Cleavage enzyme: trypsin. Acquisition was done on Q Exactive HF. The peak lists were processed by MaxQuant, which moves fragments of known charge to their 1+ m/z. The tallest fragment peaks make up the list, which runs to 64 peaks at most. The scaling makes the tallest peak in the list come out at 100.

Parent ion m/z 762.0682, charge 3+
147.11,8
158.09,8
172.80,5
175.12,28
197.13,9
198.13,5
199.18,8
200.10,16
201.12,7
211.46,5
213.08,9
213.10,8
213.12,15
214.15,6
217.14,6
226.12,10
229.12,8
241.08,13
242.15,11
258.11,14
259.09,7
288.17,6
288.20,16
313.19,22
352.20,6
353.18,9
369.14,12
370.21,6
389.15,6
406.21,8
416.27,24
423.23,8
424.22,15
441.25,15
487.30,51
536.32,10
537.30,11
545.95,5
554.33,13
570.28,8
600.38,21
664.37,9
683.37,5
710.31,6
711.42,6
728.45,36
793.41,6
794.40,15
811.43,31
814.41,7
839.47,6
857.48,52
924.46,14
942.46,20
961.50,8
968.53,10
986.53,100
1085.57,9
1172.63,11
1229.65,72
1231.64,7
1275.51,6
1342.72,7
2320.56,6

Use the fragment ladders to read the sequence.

The neutral mass is 2283.183 Da for the 3+ precursor at m/z 762.0682.

In the y series, reading runs from the C-terminus and begins at water plus a proton (19.018):
y1 175.12: +156.10 = R
y2 288.20: +113.08 = L/I
y3 416.27: +128.07 = Q
y4 487.30: +71.03 = A
y5 600.38: +113.08 = L/I
y6 728.45: +128.07 = Q
y7 857.48: +129.03 = E
y8 986.53: +129.05 = E
y10 1172.63: +186.10 = a mass that would fit S + V
y11 1229.65: +57.02 = G
y12 1342.72: +113.07 = L/I
Intact peptide (MH+) less the final y ion: 941.47 = residues left unassigned

The b ladder begins at 1.007 (a proton) and is read from the N-terminus:
b2 242.15: +241.14 = a mass that would fit L/I + Q
b3 313.19: +71.04 = A
b4 441.25: +128.06 = Q
b5 554.33: +113.08 = L/I
b7 811.43: +257.10 = a mass that would fit A + W, or E + Q
b8 942.46: +131.03 = M

Together the steps give [241.14 Da]AQL[257.10 Da]MLG[186.10 Da]EEQLAQLR, with each open stretch written as its mass. L is written for L/I.

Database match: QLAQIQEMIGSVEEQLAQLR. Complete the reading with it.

241.14 Da is QL, whose residues add up to 241.143.
257.10 Da is QE, whose residues add up to 257.101.
186.10 Da is SV, whose residues add up to 186.100.
Total: 2283.189 Da calculated, 2283.183 Da from the precursor.

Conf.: firm, 99%
Assignments:
158.09 y1-NH3+
175.12 y1+
200.10 AQ internal
201.12 VE-CO internal
214.15 a2+
229.12 VE internal
241.08 EE-H2O internal
242.15 b2+
258.11 QE internal
259.09 EE internal
288.20 y2+
313.19 b3+
370.21 QIQ internal
389.15 QEM internal
416.27 y3+
423.23 b4-H2O+
424.22 b4-NH3+
441.25 b4+
487.30 y4+
536.32 b5-H2O+
537.30 b5-NH3+
554.33 b5+
600.38 y5+
664.37 b6-H2O+
711.42 y6-NH3+
728.45 y6+
793.41 b7-H2O+
794.40 b7-NH3+
811.43 b7+
839.47 y7-H2O+
857.48 y7+
924.46 b8-H2O+
942.46 b8+
986.53 y8+
1172.63 y10+
1229.65 y11+
1342.72 y12+